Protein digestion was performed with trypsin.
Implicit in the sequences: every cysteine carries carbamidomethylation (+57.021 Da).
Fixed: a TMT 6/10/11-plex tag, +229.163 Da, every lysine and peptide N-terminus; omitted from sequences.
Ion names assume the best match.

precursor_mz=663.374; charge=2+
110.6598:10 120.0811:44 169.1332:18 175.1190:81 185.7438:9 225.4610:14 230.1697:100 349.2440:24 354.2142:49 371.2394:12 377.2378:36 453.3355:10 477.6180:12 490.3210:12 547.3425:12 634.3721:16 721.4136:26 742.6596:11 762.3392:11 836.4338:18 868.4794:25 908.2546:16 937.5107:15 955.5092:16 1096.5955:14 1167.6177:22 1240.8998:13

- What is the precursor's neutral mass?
  1324.733 Da [(m/z − 1.00728) × 2].

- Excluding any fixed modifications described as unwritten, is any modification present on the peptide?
  No modification to report.

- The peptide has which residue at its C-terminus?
  Arginine, written R.

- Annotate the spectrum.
  175.1190 → y1
371.2394 → y3
836.4338 → y8
377.2378 → b1
490.3210 → b2
547.3425 → b3
634.3721 → b4
721.4136 → b5
868.4794 → b6
955.5092 → b7
354.2142 → y3-NH3
937.5107 → b7-H2O
349.2440 → a1
120.0811 → imm(F)
230.1697 → tag ion

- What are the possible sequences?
  FLGSSFSPVR 99%

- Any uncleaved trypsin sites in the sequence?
  No site was missed.

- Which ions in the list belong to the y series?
  y1, y3 and y8.

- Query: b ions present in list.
  b1, b2, b3, b4, b5, b6 and b7.